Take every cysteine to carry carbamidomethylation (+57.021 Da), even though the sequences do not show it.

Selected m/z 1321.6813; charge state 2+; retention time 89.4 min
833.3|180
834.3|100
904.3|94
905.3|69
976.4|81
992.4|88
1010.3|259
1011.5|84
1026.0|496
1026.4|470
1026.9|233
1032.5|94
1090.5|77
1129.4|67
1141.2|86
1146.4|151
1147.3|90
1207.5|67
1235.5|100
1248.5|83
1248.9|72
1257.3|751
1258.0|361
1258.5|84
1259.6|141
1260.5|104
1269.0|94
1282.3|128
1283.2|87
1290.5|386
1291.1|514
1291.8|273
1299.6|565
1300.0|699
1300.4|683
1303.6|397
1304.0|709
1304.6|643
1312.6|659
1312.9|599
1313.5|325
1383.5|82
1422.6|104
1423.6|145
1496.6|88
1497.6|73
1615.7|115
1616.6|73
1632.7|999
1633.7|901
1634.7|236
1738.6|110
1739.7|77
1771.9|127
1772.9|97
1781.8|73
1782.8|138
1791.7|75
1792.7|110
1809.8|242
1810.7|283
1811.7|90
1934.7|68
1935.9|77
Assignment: ETMTEVYRPLYLNQAPLVFTTR
Estimated probability: 0.99
PTMs: none; Chemical formula: C120H188N30O35S; Monoisotopic mass: 2641.3574 Da; Intensity explained: 46%; Cleavages seen: 11 of 21; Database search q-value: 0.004; Observed mass: 2641.348 Da; Residues the ladder does not order: T2-M3, T4-E5, Y7-R8, P9-L10, P16-R22
What each peak is:
y14: 1632.7
y14 M+1: 1633.7
y21(2+): 1257.3
parent-H2O(2+): 1312.6
y17(2+): 1026.0
b15 M+1: 1810.7
b8: 1010.3
b15: 1809.8
y7: 833.3
y10: 1146.4
y11: 1259.6
y15-NH3: 1771.9
y14-NH3: 1615.7
b15-NH3: 1792.7
b14: 1738.6
y12: 1422.6
y11 M+1: 1260.5
y7 M+1: 834.3
y15-NH3 M+1: 1772.9
y9: 1032.5
y8: 904.3
y10 M+1: 1147.3
b8-H2O: 992.4
b12: 1496.6
y19(2+): 1141.2
b8 M+1: 1011.5
b11: 1383.5
y16(2+): 976.4
b14 M+1: 1739.7
b15-H2O: 1791.7
y14-NH3 M+1: 1616.6
b12 M+1: 1497.6
a15: 1781.8
y8 M+1: 905.3
y10-NH3: 1129.4

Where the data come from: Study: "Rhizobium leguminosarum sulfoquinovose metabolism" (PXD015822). In terms of species, the sample is from Rhizobium cf. leguminosarum. Recorded for this sample: material: whole cell lysate; treatment: sulfoquinovose. Protease for the digest: trypsin. Precursors were fragmented using CID; instrument: LTQ Orbitrap Elite. Fragment m/z values are accurate only to about 0.5.